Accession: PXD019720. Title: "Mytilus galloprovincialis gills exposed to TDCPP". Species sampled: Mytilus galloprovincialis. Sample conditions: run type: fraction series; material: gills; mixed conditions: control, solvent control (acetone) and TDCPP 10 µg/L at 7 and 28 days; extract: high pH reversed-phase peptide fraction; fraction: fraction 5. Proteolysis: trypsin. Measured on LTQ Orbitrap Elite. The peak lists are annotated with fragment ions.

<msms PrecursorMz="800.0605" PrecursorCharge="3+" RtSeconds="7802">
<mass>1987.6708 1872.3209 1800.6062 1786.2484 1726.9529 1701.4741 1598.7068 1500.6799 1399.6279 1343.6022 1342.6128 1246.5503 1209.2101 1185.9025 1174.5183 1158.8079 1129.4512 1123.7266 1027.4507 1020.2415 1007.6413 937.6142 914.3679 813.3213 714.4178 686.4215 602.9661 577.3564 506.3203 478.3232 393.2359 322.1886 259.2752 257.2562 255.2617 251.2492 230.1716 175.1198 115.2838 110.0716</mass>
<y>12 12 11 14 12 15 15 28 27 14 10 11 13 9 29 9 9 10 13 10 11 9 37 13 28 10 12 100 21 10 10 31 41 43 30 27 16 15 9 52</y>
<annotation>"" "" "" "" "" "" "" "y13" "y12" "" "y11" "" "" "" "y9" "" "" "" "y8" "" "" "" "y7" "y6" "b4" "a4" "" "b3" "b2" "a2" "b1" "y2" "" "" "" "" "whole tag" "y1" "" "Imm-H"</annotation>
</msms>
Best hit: (tmt)-YIAHSPTGPAFITC(cam)SEDFR
Certainty: confident, 99%
Chemical formula: C105[13C]4H161N26[15N]O32S
Backbone bonds with an ion: 13 of 18
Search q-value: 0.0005
Source protein: Cleavage stimulation factor 50 kDa subunit (MGAL_10B050258, A0A8B6HE67)
Taxon: Mytilus galloprovincialis
Precursor neutral mass: 2397.160 Da
Stretches of unproven order: S5-P6, P9-A10, C14-D17